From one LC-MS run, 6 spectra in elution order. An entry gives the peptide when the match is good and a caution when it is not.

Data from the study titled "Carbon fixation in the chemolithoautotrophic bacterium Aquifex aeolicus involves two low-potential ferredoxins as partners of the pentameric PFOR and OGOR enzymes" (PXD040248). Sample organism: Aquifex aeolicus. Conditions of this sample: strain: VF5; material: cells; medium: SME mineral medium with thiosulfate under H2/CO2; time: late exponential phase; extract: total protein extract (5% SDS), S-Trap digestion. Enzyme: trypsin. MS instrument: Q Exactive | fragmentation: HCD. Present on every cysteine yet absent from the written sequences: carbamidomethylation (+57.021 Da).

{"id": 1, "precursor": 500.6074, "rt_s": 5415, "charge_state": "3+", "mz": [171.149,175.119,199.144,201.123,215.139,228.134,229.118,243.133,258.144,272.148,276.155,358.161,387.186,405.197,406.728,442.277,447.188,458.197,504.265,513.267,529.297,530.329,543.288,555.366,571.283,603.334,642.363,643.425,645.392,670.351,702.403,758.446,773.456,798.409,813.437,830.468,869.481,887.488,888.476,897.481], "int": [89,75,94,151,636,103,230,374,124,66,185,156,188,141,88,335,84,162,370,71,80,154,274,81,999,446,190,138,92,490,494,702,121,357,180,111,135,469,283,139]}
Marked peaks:
276.155,y2 +EK
405.197,y3 +E
504.265,y4 +V
603.334,y5 +V
702.403,y6 +V
830.468,y7 +Q
458.197,b4
571.283,b5 +I
670.351,b6 +V
798.409,b7 +Q
897.481,b8 +V
258.144,y2-H2O
387.186,y3-H2O
813.437,y7-NH3
406.728,y7-H2O²⁺
543.288,a5
869.481,a8
171.149,internal-VV-CO
199.144,internal-VV
201.123,internal-VE-CO
228.134,internal-VQ
229.118,internal-VE
358.161,internal-VEE
Best candidate: DREGIVQVVVEEK [almost certain, 99%]
Formula: C64H110N18O23 | Observed mass: 1498.800 Da

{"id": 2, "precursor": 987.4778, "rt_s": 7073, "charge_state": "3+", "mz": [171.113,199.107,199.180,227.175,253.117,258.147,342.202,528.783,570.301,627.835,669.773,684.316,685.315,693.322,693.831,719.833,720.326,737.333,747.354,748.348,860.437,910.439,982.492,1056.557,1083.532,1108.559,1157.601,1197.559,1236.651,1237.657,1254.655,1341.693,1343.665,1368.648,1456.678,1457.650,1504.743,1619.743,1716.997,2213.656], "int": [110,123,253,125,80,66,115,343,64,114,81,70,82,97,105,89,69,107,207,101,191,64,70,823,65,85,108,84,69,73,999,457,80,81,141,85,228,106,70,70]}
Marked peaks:
747.354,y6
860.437,y7 +I
1056.557,y9 +PV
528.783,y9²⁺
1157.601,y10 +T
1254.655,y11 +P
627.835,y11²⁺
1341.693,y12 +S
1504.743,y13 +Y
227.175,b2 +LL
342.202,b3 +D
982.492,b9
1083.532,b10 +T
1197.559,b12 +GG
693.322,b14²⁺ +MG
1456.678,b15 +A
1619.743,b16 +Y
258.147,y2-H2O
570.301,y10-H2O²⁺
1236.651,y11-H2O
684.316,b14-H2O²⁺
719.833,b15-H2O²⁺
720.326,b15-NH3²⁺
199.180,a2
171.113,internal-PT-CO
199.107,internal-PT
1237.657,y11-H2O M+1
Best candidate: LLDEDKGPNTGGMGAYSPTPVINEEVEK [highly likely, 90%]
Formula: C127H202N32O47S | Observed mass: 2959.412 Da

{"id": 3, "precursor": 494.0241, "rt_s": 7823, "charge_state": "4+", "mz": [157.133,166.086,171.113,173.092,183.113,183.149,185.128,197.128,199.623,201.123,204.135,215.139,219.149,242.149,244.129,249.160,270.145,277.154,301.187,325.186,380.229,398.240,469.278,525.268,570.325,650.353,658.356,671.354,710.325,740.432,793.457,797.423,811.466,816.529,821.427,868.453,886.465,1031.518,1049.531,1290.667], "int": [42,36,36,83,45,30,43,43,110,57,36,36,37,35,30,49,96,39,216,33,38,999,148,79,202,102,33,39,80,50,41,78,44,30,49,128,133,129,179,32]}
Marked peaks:
204.135,y2 +GK
301.187,y3 +P
398.240,y4 +P
199.623,y4²⁺
469.278,y5 +A
570.325,y6 +T
740.432,y8 +GI
811.466,y9 +A
886.465,b8
1049.531,b9 +Y
525.268,b9²⁺
1290.667,b12 +IAG
380.229,y4-H2O
277.154,y6-NH3²⁺
793.457,y9-H2O
650.353,b6-H2O
797.423,b7-H2O
868.453,b8-H2O
1031.518,b9-H2O
201.123,a2
157.133,internal-IA-CO
171.113,internal-GI
173.092,internal-TA
185.128,internal-IA
197.128,internal-PV
215.139,internal-IT
242.149,internal-IAG
244.129,internal-DK
270.145,internal-TAP
Best candidate: EVDKPVFAYIAGITAPPGK [almost certain, 99%]
Formula: C93H145N21O26 | Observed mass: 1972.067 Da

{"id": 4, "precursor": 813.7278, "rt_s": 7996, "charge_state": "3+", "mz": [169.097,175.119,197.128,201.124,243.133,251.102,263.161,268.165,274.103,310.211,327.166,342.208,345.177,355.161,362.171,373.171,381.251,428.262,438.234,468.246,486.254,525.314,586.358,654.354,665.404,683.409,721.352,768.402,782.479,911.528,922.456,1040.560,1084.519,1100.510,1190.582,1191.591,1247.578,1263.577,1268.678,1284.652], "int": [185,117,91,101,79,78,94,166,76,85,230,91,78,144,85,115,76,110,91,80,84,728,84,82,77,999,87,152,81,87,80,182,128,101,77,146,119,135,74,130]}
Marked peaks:
175.119,y1 +R
428.262,y4 +PGV
525.314,y5 +P
263.161,y5²⁺
654.354,y6 +E
768.402,y7 +N
1084.519,y10 +GQM
1247.578,y11 +Y
274.103,b3 +ESG
373.171,b4 +V
486.254,b5 +L
355.161,b4-H2O
468.246,b5-H2O
345.177,a4
310.211,internal-VLP
362.171,internal-PYT
Best candidate: ESGVLPYTVM(+15.99)VYGQMNEPPGVR [about even, 50%]; else ESGVLPYTVMVYGQM(+15.99)NEPPGVR [about even, 40%]
Observed mass: 2438.162 Da
Looks chimeric with: APVLTLSLEGGMDIEEVPPDKVK/3 at m/z 813.10, with b2 169.097, b3 268.165, b4 381.251, y5 586.358, y6 683.409, y7 782.479, y9 1040.560, y11 1268.678, b13 1284.652

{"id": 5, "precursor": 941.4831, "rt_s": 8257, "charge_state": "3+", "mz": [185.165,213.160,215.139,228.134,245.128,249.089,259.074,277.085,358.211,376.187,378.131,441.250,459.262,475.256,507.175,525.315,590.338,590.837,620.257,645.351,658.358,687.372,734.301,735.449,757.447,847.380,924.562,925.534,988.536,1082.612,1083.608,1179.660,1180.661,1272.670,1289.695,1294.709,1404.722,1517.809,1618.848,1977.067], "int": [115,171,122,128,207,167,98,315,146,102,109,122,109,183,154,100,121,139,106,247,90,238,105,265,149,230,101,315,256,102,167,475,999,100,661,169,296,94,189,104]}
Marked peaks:
525.315,y4
735.449,y6 +PL
1289.695,y11
645.351,y11²⁺
1404.722,y12 +D
1517.809,y13 +I
1618.848,y14 +T
988.536,y17²⁺ +PFI
277.085,b2 +M(+15.99)E
378.131,b3 +T
507.175,b4 +E
620.257,b5 +I
734.301,b6 +N
847.380,b7 +L
1272.670,y11-NH3
259.074,b2-H2O
249.089,a2
215.139,internal-IT
228.134,internal-IN
245.128,internal-PF
358.211,internal-LPF
459.262,internal-PFIT
687.372,internal-PFITID
Best candidate: M(+15.99)ETEINLPFITIDPNTNQPLHLQK [almost certain, 99%]
Formula: C125H200N32O40S | Observed mass: 2821.427 Da
Looks chimeric with: VIFDLNPPEVPLGETLK/2 at m/z 941.02, with b2 213.160, b4 475.256, y7 757.447, y10 1082.612, y11 1179.660

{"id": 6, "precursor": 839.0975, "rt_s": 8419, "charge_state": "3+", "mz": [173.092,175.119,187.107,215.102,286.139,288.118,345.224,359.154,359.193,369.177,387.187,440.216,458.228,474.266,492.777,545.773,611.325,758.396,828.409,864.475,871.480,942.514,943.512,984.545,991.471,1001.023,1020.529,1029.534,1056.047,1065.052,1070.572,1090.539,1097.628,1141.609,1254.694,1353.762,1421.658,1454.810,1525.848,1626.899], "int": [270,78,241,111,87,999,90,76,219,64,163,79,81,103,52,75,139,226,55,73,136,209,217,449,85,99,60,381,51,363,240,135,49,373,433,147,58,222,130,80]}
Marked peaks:
175.119,y1 +R
345.224,y3 +GL
474.266,y4 +E
611.325,y5 +H
758.396,y6 +F
871.480,y7 +I
942.514,y8 +A
1070.572,y9 +Q
1141.609,y10 +A
1254.694,y11 +L
1353.762,y12 +V
1454.810,y13 +T
1525.848,y14 +A
1626.899,y15 +T
864.475,y16²⁺ +T
943.512,y18²⁺ +GT
1001.023,y19²⁺ +D
1029.534,y20²⁺ +G
1065.052,y21²⁺ +A
173.092,b2 +TA
288.118,b3 +D
387.187,b4 +V
458.228,b5 +A
1020.529,y20-H2O²⁺
1056.047,y21-H2O²⁺
369.177,b4-H2O
440.216,b5-H2O
359.193,a4
187.107,internal-DV-CO
215.102,internal-DV
286.139,internal-ADV
Best candidate: TADVAGDGTTTATVLAQAIFHEGLR [almost certain, 99%]
Formula: C108H175N31O38 | Observed mass: 2514.271 Da